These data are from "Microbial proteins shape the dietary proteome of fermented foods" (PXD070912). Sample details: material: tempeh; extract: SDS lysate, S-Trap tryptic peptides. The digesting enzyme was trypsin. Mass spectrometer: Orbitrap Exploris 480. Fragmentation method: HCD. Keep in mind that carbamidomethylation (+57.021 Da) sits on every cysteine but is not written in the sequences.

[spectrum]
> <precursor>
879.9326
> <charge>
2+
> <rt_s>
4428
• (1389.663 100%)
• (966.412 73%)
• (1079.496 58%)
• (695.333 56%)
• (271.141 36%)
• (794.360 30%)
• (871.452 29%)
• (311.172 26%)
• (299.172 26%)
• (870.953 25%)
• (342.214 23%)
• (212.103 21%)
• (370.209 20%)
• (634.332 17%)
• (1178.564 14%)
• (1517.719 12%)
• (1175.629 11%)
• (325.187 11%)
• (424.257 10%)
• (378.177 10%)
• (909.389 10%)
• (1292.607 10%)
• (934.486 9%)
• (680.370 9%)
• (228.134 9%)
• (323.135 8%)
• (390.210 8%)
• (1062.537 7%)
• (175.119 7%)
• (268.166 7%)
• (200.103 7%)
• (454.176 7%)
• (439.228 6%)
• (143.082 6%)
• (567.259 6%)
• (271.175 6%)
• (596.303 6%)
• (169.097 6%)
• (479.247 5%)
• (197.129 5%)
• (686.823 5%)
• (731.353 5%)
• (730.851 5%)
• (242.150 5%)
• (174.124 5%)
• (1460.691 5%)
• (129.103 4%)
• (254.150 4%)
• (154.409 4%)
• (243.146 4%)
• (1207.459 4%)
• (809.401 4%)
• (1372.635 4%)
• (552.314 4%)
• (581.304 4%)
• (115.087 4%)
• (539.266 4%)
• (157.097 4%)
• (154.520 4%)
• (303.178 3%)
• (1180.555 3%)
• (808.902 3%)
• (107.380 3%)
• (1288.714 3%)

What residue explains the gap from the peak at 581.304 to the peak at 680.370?
The gap is 99.066, which matches valine (V), residue mass 99.068.

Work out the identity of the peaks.
175.119 = y1, 303.178 = y2, 390.210 = y3, 634.332 = y5, 794.360 = y6, 909.389 = y7, 966.412 = y8, 1079.496 = y9, 1178.564 = y10, 1292.607 = y11, 1389.663 = y12, 695.333 = y12^2+, 1460.691 = y13, 730.851 = y13^2+, 1517.719 = y14, 808.902 = y15^2+, 143.082 = b2, 242.150 = b3, 299.172 = b4, 370.209 = b5, 581.304 = b7, 680.370 = b8, 1372.635 = y12-17, 686.823 = y12-17^2+, 115.087 = a2, 271.175 = a4, 342.214 = a5, 129.103 = int(VG-28), 157.097 = int(VG), 169.097 = int(AP), 212.103 = int(PN), 228.134 = int(AVG), 311.172 = int(PNV), 325.187 = int(VGAP), 424.257 = int(PNVL), 596.303 = int(PNVLGD), 731.353 = y13^2+ isotope, 809.401 = y15^2+ isotope

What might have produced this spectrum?
AAVGAPNVLGDCPFSQR
ID confidence: 99%
Alternatives: nothing close
Another precursor seems to contribute: QPNMILQGDAIVTSSGK (2+, m/z 879.96): 479.247 = y5, 934.486 = y10, 1062.537 = y11, 1175.629 = y12, 1288.714 = y13